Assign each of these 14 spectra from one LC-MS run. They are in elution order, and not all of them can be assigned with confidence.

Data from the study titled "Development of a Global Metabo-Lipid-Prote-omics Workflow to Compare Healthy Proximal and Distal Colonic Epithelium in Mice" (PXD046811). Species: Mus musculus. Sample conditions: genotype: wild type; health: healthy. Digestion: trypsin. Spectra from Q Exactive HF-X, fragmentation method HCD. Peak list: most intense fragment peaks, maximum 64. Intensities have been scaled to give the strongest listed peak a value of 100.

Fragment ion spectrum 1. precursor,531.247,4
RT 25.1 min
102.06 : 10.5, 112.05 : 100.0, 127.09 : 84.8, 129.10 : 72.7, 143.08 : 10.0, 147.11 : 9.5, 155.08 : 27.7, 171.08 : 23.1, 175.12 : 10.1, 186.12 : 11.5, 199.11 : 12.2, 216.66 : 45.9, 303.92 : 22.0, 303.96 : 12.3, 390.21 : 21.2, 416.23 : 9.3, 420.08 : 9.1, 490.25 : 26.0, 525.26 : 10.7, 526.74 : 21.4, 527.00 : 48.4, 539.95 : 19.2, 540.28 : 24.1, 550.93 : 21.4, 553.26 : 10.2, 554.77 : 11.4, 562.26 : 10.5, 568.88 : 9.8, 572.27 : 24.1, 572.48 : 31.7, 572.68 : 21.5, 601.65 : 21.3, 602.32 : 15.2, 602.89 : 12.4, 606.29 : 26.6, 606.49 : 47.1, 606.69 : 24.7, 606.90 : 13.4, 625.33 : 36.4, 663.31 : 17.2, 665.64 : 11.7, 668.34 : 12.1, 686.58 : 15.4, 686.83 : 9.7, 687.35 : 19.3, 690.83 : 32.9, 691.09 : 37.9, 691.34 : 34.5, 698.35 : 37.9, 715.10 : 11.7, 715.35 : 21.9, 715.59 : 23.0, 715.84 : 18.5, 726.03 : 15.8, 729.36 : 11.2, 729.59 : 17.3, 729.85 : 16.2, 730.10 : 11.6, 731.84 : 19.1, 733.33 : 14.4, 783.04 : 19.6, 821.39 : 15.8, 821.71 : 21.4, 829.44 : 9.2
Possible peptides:
1. QDDLGKGGNEESTKTGN[Deamidated]AGSR | 0.85
2. something else | 0.15
Modifications: deamidation on N17 | Explained intensity: 14%
Fragment annotation: E immonium 102.06, y1+ 175.12, y4+ 390.21, y10++ 490.25, prec-H2O++++ 526.74, prec-H2O++++ isotope 527.00, y17+++ 550.93, y6+ 562.26, y7+ 663.31, y15++ 733.33

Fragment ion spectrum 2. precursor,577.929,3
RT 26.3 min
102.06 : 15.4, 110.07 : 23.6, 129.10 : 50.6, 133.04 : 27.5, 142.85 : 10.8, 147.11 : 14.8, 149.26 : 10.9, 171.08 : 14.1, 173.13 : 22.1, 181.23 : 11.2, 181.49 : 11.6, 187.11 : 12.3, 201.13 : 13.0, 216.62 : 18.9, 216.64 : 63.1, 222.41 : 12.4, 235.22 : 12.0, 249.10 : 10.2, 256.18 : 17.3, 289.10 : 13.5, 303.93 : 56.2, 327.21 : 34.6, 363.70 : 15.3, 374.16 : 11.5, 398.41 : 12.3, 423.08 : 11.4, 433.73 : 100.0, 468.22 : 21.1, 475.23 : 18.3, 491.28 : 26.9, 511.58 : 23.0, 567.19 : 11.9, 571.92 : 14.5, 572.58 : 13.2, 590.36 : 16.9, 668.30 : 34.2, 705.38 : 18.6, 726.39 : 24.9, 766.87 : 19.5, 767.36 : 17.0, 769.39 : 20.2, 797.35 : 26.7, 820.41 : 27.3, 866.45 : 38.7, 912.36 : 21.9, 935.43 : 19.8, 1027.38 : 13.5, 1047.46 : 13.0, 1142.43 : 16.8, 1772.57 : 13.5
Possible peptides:
1. RVAED[Dehydrated]DEDDDVDTKK | 0.35
2. RVAEDD[Dehydrated]EDDDVDTKK | 0.35
3. RVAE[Dehydrated]DDEDDDVDTKK | 0.20
Fragment annotation (best match): E immonium 102.06, y1-H2O+ 129.10, y1+ 147.11, b2+ 256.18, b3+ 327.21, y8++ 468.22, y4+ 491.28, prec-H2O+++ 571.92, y5+ 590.36, b6+ 668.30, y6+ 705.38, b7+ 797.35, y7+ 820.41, b8+ 912.36, y8+ 935.43, y9-NH3+ 1047.46, b10+ 1142.43

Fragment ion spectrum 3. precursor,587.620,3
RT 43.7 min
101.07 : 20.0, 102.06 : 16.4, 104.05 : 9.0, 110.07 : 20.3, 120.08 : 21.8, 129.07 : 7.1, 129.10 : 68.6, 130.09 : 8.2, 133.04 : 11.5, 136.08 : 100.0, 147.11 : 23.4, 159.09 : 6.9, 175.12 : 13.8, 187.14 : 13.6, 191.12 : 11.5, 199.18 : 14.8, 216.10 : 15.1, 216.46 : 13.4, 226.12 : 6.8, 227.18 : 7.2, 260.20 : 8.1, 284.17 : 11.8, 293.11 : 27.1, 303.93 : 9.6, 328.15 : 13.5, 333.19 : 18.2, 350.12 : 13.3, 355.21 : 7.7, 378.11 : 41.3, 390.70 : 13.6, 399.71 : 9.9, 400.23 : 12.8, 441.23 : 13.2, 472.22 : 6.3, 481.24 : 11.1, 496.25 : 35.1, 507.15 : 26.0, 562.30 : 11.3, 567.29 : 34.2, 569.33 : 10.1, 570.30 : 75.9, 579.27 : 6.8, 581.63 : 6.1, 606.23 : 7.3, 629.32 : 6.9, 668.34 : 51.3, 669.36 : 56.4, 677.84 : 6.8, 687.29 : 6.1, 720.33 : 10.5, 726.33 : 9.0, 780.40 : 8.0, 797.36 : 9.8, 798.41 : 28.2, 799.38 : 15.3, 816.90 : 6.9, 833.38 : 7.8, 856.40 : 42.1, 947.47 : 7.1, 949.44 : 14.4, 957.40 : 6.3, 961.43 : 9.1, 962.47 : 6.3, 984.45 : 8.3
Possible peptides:
1. TNKFASQQGMTAYGTR | 0.99
Modifications: none | Explained intensity: 34%
Fragment annotation: Q immonium 101.07, M immonium 104.05, F immonium 120.08, Y immonium 136.08, y1+ 175.12, b2+ 216.10, y3+ 333.19, y4+ 496.25, b5+ 562.30, y5+ 567.29, y6+ 668.34, y7+ 799.38, y8+ 856.40, b9+ 962.47

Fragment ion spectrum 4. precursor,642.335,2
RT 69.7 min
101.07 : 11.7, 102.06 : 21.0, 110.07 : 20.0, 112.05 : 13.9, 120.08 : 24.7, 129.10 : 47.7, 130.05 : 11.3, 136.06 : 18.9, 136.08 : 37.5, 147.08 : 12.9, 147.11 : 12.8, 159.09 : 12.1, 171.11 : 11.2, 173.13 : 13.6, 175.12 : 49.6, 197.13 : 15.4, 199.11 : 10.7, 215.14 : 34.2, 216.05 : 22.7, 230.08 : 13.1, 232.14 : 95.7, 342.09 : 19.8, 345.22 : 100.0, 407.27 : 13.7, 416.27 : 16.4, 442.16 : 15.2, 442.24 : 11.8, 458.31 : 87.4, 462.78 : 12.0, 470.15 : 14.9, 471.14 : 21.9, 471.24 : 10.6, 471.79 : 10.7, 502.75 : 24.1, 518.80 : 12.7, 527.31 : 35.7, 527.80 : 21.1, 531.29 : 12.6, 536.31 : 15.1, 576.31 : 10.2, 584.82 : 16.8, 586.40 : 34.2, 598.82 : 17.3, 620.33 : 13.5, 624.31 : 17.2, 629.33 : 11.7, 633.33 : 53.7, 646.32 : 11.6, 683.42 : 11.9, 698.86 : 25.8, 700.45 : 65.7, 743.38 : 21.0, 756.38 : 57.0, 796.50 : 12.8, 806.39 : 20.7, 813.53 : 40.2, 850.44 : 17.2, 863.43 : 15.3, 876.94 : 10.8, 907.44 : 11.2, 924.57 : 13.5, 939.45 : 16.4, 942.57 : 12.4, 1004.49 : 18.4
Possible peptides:
1. N[Ammonia-loss]DEELNKLLGR | 0.60
2. something else | 0.40
Fragment annotation: E immonium 102.06, internal-LG 171.11, y1+ 175.12, y2+ 232.14, b3+ 342.09, y3+ 345.22, y7++ 407.27, y4+ 458.31, y8-H2O++ 462.78, b4+ 471.14, y8++ 471.79, y9-H2O++ 527.31, y9-NH3++ 527.80, y9++ 536.31, y10-H2O++ 584.82, y5+ 586.40, prec-H2O++ 633.33, y6-NH3+ 683.42, y6+ 700.45, y7-NH3+ 796.50, y7+ 813.53, y8-H2O+ 924.57, b8+ 939.45, y8+ 942.57

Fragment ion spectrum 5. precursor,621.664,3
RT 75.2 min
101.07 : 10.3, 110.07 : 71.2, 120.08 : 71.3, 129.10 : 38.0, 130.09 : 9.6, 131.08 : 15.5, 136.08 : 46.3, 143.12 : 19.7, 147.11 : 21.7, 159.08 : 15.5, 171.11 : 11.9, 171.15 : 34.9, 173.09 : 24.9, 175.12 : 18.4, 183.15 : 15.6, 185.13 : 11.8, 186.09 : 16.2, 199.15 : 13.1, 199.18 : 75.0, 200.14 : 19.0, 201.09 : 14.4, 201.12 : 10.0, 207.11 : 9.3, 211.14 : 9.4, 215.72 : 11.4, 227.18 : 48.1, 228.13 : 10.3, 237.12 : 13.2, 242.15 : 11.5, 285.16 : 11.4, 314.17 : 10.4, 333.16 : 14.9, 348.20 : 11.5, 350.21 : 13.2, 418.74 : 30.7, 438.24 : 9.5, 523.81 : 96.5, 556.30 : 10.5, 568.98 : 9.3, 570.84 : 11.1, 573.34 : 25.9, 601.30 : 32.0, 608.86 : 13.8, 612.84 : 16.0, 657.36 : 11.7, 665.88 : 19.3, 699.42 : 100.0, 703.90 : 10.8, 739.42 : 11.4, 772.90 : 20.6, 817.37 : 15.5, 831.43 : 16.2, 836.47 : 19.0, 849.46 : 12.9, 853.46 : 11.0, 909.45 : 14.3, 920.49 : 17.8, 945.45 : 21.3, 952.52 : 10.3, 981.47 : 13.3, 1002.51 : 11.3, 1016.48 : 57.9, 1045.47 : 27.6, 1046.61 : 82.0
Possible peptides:
1. ASGT[Dehydrated]SFNAVPLHPNTVLR | 0.45
2. ASGTS[Dehydrated]FNAVPLHPNTVLR | 0.40
3. something else | 0.15
Fragment annotation (best match): H immonium 110.07, F immonium 120.08, a2+ 131.08, internal-AV-CO 143.12, b2+ 159.08, internal-AV 171.11, y1+ 175.12, internal-PL-CO 183.15, internal-NA 186.09, internal-TV 201.12, internal-PL 211.14, internal-NAV 285.16, internal-FNA 333.16, internal-PLH 348.20, y6++ 350.21, y7++ 418.74, y9++ 523.81, y16+++ 568.98, y10++ 573.34, y11++ 608.86, y12++ 665.88, y6+ 699.42, y13++ 739.42, y7+ 836.47, y9+ 1046.61

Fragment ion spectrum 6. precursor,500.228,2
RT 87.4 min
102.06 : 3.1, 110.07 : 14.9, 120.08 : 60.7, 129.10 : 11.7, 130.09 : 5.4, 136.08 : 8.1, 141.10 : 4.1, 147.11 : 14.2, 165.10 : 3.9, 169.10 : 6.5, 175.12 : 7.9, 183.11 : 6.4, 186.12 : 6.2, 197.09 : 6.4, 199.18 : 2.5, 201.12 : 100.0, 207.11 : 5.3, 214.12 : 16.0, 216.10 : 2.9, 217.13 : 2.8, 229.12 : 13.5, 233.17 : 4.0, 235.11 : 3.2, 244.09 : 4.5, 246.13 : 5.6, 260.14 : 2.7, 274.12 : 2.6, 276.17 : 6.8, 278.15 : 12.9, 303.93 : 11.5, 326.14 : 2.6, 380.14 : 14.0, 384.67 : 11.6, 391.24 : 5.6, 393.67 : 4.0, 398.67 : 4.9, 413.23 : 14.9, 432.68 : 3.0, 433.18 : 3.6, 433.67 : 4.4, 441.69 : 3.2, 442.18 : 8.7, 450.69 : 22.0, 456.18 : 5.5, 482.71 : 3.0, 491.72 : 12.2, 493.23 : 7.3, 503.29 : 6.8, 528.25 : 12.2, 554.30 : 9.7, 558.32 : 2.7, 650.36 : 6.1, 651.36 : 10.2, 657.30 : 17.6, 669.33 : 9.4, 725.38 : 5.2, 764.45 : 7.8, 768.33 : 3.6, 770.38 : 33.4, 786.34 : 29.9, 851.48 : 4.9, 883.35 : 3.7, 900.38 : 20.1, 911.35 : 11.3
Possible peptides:
1. VNEEDHTR | 0.99
Modifications: none | Explained intensity: 33%
Fragment annotation: E immonium 102.06, H immonium 110.07, y1+ 175.12, a2+ 186.12, b2-NH3+ 197.09, b2+ 214.12, y2+ 276.17, b3-NH3+ 326.14, y6-H2O++ 384.67, y6++ 393.67, y3+ 413.23, y7-H2O++ 441.69, y7-NH3++ 442.18, y7++ 450.69, prec-NH3++ 491.72, y4+ 528.25, y5+ 657.30, y6-H2O+ 768.33, y6+ 786.34, y7-NH3+ 883.35, y7+ 900.38

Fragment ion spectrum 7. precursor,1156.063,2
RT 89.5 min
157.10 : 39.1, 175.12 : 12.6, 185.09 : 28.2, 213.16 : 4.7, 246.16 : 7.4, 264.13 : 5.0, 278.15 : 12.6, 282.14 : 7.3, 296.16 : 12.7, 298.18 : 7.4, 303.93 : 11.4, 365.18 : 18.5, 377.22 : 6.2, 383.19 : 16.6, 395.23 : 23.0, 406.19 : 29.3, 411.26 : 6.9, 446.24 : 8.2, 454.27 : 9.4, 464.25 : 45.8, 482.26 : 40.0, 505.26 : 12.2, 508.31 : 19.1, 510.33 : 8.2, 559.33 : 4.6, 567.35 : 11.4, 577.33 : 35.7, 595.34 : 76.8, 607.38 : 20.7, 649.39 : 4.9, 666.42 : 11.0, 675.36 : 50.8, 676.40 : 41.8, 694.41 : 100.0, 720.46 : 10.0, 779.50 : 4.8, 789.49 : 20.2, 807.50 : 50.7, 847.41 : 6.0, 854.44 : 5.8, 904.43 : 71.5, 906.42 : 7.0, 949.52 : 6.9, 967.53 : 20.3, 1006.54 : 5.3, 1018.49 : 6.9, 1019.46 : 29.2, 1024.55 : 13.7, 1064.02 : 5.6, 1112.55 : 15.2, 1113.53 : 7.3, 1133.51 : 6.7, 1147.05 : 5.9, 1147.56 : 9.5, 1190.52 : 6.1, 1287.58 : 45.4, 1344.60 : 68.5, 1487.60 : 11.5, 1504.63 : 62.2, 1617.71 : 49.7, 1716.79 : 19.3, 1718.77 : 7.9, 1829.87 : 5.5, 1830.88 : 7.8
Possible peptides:
1. SPPTVLVIC[Carbamidomethyl]GPGNN[Deamidated]GGDGLVC[Carbamidomethyl]AR | 0.98
Modifications: carbamidomethylation on C9, deamidation on N14 and carbamidomethylation on C21 | Explained intensity: 94%
Fragment annotation: a2+ 157.10, y1+ 175.12, b2+ 185.09, internal-VL 213.16, y2+ 246.16, b3-H2O+ 264.13, internal-PPT-H2O 278.15, b3+ 282.14, internal-PPT 296.16, internal-PTV 298.18, b4-H2O+ 365.18, b4+ 383.19, internal-PPTV 395.23, y3+ 406.19, internal-PTVL 411.26, a5+ 454.27, b5-H2O+ 464.25, b5+ 482.26, y4+ 505.26, internal-PPTVL 508.31, internal-PTVLV 510.33, a6+ 567.35, b6-H2O+ 577.33, b6+ 595.34, internal-PPTVLV 607.38, a7+ 666.42, y6+ 675.36, b7-H2O+ 676.40, b7+ 694.41, a8+ 779.50, b8-H2O+ 789.49, b8+ 807.50, y8+ 847.41, y9+ 904.43, y18-H2O++ 906.42, b9-H2O+ 949.52, b9+ 967.53, b10-H2O+ 1006.54, y10+ 1019.46, b10+ 1024.55, y21++ 1064.02, y22++ 1112.55, y11+ 1133.51, prec-NH3++ 1147.56, y12+ 1190.52, y13+ 1287.58, y14+ 1344.60, y15-NH3+ 1487.60, y15+ 1504.63, y16+ 1617.71, y17+ 1716.79, y18+ 1829.87, y18+ isotope 1830.88

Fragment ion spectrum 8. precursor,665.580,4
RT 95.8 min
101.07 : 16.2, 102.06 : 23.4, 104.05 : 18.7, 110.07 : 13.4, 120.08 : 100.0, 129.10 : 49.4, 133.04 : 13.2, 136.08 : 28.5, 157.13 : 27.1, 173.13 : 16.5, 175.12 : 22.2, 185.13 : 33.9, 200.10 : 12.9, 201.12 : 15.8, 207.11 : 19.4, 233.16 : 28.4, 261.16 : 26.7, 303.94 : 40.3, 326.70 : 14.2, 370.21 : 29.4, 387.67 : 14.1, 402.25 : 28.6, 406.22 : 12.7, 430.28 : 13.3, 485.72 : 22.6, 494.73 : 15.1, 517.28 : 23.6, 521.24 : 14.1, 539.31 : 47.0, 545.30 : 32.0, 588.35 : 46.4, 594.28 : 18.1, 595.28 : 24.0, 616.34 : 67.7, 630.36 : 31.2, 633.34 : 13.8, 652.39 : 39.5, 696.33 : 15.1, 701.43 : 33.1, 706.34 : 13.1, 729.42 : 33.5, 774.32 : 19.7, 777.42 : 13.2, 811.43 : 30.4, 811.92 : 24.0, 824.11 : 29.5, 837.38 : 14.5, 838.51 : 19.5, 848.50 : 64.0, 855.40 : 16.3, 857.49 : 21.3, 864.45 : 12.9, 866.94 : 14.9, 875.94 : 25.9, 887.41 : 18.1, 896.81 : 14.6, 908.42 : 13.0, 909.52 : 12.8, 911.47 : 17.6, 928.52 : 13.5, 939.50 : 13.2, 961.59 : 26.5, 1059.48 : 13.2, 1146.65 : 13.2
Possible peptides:
1. FSKVEDMAELTC[Carbamidomethyl]LN[Ammonia-loss]EASVLHNLR | 0.35
2. something else | 0.65
Fragment annotation: E immonium 102.06, M immonium 104.05, H immonium 110.07, F immonium 120.08, C(cam) immonium 133.04, y1+ 175.12, a2+ 207.11, y5++ 326.70, y3+ 402.25, y4+ 539.31, y5+ 652.39, y12-NH3++ 696.33, b6+ 706.34, y14++ 811.92, b7+ 837.38, b8+ 908.42, y8+ 909.52

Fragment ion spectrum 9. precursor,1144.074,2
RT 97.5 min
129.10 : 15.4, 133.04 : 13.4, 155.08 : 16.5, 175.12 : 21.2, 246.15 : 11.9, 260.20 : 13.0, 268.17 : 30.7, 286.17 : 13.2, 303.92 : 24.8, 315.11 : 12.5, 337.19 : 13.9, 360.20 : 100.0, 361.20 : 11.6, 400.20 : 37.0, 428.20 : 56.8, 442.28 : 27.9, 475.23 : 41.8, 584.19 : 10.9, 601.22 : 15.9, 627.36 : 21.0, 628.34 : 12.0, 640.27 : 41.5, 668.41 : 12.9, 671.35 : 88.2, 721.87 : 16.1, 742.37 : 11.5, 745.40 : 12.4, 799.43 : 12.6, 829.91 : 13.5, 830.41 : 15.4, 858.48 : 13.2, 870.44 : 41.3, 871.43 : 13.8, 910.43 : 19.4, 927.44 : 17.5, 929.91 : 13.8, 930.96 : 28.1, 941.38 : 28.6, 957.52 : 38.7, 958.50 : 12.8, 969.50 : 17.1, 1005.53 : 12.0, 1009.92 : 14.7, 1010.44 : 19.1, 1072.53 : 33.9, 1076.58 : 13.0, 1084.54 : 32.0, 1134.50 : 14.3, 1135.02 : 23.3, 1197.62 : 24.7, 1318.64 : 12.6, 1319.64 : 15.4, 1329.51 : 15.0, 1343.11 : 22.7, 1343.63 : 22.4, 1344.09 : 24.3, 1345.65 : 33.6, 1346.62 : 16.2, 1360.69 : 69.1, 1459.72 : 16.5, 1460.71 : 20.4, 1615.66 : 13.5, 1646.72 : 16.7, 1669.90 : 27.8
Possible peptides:
1. ANSSSGNPLVYLDVGADGQPLGR | 0.90
Modifications: none | Explained intensity: 27%
Fragment annotation: y1+ 175.12, internal-PLG 268.17, y4+ 442.28, b7-NH3+ 601.22, y6+ 627.36, y14-NH3++ 721.87, y9+ 870.44, b10-NH3+ 910.43, b10+ 927.44, y10+ 969.50, y11+ 1084.54, y12+ 1197.62, b13+ 1318.64, b13+ isotope 1319.64, y13+ 1360.69, y16+ 1669.90

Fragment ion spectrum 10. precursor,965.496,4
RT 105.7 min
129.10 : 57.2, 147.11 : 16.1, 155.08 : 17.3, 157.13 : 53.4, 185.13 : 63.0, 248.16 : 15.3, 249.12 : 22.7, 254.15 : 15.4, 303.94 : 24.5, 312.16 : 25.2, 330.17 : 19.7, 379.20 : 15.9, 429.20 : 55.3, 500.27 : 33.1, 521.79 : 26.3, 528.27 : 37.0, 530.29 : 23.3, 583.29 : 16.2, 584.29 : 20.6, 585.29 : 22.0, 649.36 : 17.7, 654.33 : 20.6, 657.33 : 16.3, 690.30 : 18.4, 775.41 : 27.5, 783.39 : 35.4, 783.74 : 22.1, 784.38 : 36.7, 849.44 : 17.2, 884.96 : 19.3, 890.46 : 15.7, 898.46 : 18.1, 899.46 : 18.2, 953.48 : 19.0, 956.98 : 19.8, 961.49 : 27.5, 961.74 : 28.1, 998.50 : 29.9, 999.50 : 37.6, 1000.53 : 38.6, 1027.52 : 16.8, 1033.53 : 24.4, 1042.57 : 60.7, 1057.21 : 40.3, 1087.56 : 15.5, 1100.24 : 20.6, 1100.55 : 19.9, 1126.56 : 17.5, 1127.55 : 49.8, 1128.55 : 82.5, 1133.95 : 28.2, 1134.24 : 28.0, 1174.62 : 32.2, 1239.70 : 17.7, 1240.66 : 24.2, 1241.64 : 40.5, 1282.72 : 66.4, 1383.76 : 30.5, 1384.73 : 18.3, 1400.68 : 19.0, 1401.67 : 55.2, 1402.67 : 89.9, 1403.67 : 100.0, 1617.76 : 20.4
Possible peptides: unidentified

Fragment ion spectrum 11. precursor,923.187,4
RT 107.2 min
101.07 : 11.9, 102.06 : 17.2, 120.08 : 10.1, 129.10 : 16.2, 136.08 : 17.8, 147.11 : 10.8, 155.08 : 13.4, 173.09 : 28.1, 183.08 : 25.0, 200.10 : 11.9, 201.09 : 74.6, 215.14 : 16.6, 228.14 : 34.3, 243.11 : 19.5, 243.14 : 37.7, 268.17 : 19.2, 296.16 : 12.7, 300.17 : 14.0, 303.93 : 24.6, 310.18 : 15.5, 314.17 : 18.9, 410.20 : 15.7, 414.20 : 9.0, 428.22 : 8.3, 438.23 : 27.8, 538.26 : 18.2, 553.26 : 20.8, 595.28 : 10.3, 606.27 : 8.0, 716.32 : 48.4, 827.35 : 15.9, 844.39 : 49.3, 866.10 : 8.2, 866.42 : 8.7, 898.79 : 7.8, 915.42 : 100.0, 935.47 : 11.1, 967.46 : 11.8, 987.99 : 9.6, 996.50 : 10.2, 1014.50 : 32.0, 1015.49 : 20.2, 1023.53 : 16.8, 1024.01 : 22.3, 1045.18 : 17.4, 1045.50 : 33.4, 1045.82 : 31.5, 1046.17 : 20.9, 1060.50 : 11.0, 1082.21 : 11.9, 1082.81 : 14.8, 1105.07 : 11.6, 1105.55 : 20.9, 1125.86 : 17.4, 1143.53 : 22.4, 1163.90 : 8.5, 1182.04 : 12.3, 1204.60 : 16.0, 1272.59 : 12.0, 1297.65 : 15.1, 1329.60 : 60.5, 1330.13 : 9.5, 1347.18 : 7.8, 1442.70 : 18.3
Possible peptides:
1. EAINQGMDEELER[Deamidated]DEKVFLLGEEVAQYDGAYK | 0.75
2. EAINQGMDEELERDEKVFLLGEEVAQYDGAYK via the M+1 peak | 0.10
Fragment annotation (best match): Q immonium 101.07, a1+ 102.06, F immonium 120.08, y1-H2O+ 129.10, Y immonium 136.08, y1+ 147.11, a2+ 173.09, b2-H2O+ 183.08, internal-AQ 200.10, b2+ 201.09, internal-EL-CO 215.14, internal-IN 228.14, internal-NQ 243.11, internal-EL 243.14, b3-H2O+ 296.16, y2+ 310.18, b3+ 314.17, b4-H2O+ 410.20, b4+ 428.22, y4+ 438.23, b5-H2O+ 538.26, y5+ 553.26, b6-H2O+ 595.28, y6+ 716.32, y7-NH3+ 827.35, y7+ 844.39, y8+ 915.42, y9+ 1014.50, y27+++ 1045.50, y10+ 1143.53, y30+++ 1163.90, y11+ 1272.59, y12+ 1329.60, b23-NH3++ 1330.13, y13+ 1442.70

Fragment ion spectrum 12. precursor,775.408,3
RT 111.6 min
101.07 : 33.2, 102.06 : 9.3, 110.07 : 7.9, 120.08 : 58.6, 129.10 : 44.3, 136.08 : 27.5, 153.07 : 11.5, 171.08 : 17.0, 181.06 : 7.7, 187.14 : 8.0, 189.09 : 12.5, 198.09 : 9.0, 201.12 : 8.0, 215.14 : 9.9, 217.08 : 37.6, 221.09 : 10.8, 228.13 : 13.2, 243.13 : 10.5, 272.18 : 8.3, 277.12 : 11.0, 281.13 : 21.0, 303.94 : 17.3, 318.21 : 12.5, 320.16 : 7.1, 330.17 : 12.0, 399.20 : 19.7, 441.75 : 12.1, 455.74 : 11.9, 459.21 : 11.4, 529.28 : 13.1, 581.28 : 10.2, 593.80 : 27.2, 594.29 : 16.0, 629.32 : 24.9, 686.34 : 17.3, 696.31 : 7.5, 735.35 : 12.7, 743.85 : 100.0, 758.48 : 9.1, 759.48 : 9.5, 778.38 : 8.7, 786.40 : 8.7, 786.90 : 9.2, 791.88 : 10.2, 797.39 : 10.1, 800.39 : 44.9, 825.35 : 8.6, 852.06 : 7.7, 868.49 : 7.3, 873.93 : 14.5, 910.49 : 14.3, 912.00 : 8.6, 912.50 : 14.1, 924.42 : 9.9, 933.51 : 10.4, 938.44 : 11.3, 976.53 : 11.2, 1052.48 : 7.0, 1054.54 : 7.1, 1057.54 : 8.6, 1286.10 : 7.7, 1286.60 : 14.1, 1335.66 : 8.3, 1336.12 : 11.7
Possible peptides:
1. TDLEMQIESLKEELAYLK[Carbamyl]K | 0.35
2. something else | 0.65
Fragment annotation: Q immonium 101.07, E immonium 102.06, y1-H2O+ 129.10, Y immonium 136.08, a2+ 189.09, b2+ 217.08, y2+ 318.21, b3+ 330.17, b4+ 459.21, y15++ 933.51

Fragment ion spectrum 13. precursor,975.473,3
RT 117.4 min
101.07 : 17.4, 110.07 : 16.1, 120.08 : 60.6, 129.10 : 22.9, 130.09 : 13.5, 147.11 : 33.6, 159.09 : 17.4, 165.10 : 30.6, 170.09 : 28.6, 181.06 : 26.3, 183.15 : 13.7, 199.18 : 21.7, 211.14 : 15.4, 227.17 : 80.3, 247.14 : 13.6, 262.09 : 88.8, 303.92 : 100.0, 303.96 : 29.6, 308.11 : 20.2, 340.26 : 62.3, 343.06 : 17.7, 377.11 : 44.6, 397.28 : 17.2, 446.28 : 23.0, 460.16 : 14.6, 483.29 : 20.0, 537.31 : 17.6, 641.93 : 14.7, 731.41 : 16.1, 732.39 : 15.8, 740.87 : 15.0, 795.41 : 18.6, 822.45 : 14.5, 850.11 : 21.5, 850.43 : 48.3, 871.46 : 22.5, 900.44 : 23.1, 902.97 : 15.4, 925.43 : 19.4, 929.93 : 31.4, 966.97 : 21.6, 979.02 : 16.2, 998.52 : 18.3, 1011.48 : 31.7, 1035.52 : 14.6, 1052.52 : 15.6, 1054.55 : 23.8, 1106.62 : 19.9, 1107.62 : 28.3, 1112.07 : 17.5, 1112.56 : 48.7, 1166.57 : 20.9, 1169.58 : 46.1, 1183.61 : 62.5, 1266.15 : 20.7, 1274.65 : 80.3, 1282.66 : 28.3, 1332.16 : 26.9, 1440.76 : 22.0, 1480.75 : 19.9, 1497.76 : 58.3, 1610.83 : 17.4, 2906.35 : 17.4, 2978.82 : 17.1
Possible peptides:
1. NM[Oxidation]DPLN[Deamidated]DNVTSLLNASSDKFVADLWK | 0.75
2. NM[Oxidation]DPLNDN[Deamidated]VTSLLNASSDKFVADLWK | 0.15
3. something else | 0.10
Fragment annotation (best match): F immonium 120.08, y1-H2O+ 129.10, y1-NH3+ 130.09, y1+ 147.11, W immonium 159.09, b2+ 262.09, b3+ 377.11, y3+ 446.28, y6+ 731.41, y13++ 740.87, y19++ 1054.55, y20++ 1112.07, y21++ 1169.58, y23-NH3++ 1266.15, y23++ 1274.65, y24++ 1332.16, y13+ 1480.75

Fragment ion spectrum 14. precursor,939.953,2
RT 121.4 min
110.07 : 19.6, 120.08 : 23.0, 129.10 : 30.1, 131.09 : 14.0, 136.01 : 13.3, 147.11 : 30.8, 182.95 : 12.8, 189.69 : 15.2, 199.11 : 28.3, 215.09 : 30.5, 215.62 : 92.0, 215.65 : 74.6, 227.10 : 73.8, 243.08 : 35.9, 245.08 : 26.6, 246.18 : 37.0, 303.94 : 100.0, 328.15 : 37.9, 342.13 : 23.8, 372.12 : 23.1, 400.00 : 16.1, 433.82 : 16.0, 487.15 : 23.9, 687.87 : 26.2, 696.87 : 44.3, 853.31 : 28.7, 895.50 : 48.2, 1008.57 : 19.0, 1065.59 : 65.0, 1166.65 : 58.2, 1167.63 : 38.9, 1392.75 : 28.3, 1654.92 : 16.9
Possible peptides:
1. C[Pyro-carbamidomethyl]VEDPETGLYMLEIVK | 0.75
2. something else | 0.25
Fragment annotation: y1-H2O+ 129.10, y1+ 147.11, internal-PE-CO 199.11, a2+ 215.09, internal-PE 227.10, b2+ 243.08, internal-ED 245.08, y2+ 246.18, b3+ 372.12, b4+ 487.15, y12-H2O++ 687.87, y12++ 696.87, b8-H2O+ 853.31, y7+ 895.50, y8+ 1008.57, y9+ 1065.59, y10+ 1166.65, y12+ 1392.75